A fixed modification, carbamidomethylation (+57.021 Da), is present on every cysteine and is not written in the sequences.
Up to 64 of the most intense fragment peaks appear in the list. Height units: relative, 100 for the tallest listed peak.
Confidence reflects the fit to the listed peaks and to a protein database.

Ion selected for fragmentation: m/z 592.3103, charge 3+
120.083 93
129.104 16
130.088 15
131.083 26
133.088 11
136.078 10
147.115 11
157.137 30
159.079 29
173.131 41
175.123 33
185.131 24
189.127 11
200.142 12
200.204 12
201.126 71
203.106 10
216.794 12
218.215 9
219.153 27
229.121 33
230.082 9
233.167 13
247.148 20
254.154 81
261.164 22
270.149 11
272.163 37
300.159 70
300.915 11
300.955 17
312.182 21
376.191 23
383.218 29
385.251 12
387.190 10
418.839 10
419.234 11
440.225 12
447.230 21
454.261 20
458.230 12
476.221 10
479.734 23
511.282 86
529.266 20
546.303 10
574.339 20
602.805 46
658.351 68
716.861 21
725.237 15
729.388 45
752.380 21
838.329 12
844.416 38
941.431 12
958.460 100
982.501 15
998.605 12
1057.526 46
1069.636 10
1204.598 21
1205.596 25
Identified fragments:
* 120.083 = imm. F
* 131.083 = a2+
* 157.137 = internal LA-CO
* 159.079 = b2+
* 173.131 = internal SL-CO
* 175.123 = y1+
* 185.131 = internal LA
* 201.126 = internal SL
* 219.153 = internal FV-CO
* 229.121 = internal DI
* 230.082 = internal ND
* 233.167 = internal IF-CO
* 247.148 = internal FV
* 254.154 = b3-H2O+
* 261.164 = internal IF
* 272.163 = b3+
* 300.159 = internal LAD
* 312.182 = y2+
* 376.191 = internal DIF
* 383.218 = y3+
* 387.190 = internal SLAD
* 440.225 = b5-H2O+
* 447.230 = internal ADIF
* 454.261 = y4+
* 458.230 = b5+
* 476.221 = internal FVND
* 479.734 = y9++
* 511.282 = y5+
* 529.266 = y10++
* 602.805 = y11++
* 658.351 = y6+
* 716.861 = y13++
* 729.388 = y7+
* 752.380 = y14++
* 844.416 = y8+
* 941.431 = y9-NH3+
* 958.460 = y9+
* 1057.526 = y10+
* 1204.598 = y11+
* 1205.596 = y11+ 13C
Hits:
* ASLADIFVNDAFGAAHR [secure, 99%]
Molecular formula: C79H119N23O24; Matched intensity: 82%; Backbone bonds with an ion: 15 of 16; Organism: Brochothrix thermosphacta; Residues the ladder does not order: A1-S2

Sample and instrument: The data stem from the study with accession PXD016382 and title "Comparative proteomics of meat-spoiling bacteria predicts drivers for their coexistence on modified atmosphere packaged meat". Recorded for this sample: material: bacterial cells; medium: meat simulation medium; time: exponential growth phase. Protease for the digest: trypsin. MS2 spectra: HCD, acquired on Q Exactive HF-X.